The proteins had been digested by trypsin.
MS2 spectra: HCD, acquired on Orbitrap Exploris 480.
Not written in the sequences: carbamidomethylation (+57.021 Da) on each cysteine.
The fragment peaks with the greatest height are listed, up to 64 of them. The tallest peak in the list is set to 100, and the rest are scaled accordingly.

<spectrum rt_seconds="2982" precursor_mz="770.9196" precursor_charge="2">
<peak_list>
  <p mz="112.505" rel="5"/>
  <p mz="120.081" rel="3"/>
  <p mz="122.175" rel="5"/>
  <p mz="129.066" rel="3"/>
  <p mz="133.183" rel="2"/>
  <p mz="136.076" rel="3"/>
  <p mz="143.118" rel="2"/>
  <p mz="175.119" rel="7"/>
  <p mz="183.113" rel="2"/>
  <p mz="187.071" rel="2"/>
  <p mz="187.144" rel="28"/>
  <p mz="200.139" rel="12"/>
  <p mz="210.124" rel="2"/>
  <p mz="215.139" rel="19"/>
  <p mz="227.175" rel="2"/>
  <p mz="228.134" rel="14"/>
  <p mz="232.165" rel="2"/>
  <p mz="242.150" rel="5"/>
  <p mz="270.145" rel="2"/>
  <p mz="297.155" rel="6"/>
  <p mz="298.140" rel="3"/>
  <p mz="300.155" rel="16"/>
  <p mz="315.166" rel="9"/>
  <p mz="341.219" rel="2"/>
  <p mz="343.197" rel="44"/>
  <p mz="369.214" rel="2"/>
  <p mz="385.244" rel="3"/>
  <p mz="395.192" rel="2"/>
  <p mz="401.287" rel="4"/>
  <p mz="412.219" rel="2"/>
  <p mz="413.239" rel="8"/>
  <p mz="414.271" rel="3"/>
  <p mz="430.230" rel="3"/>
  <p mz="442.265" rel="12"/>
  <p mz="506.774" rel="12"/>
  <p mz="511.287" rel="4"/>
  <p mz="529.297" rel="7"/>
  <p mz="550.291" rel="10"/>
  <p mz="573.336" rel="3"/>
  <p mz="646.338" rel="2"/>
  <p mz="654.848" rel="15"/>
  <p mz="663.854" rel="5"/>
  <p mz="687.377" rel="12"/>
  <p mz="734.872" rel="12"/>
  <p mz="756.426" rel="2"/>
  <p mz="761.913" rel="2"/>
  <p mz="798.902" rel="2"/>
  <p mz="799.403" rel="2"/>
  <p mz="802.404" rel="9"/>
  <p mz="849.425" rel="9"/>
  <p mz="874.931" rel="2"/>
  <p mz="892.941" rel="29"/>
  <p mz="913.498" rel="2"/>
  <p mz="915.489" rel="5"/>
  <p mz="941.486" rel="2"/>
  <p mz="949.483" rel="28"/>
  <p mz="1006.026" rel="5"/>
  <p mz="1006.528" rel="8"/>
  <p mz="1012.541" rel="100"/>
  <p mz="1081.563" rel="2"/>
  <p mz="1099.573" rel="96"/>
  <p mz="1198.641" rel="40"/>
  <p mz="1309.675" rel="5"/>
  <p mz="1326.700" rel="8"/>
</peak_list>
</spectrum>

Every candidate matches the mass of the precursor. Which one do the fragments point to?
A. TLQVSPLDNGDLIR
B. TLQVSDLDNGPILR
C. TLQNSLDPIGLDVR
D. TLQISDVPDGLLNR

The peptide is TLQVSPLDNGDLIR (A). Ion types: b and y; matched: 17 for A, 13 for B, 6 for C and 7 for D.

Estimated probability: 0.99
Annotation:
175.119,y1
401.287,y3
573.336,y5
687.377,y6
802.404,y7
915.489,y8
1012.541,y9
506.774,y9^2+
1099.573,y10
550.291,y10^2+
1198.641,y11
1326.700,y12
663.854,y12^2+
215.139,b2
343.197,b3
442.265,b4
529.297,b5
1081.563,y10-18
1309.675,y12-17
654.848,y12-18^2+
511.287,b5-18
187.144,a2
414.271,a4
761.913,prec-18^2+
200.139,int. QV-28
227.175,int. LI
228.134,int. QV
242.150,int. LQ
297.155,int. QVS-18
315.166,int. QVS
341.219,int. LQV
412.219,int. QVSP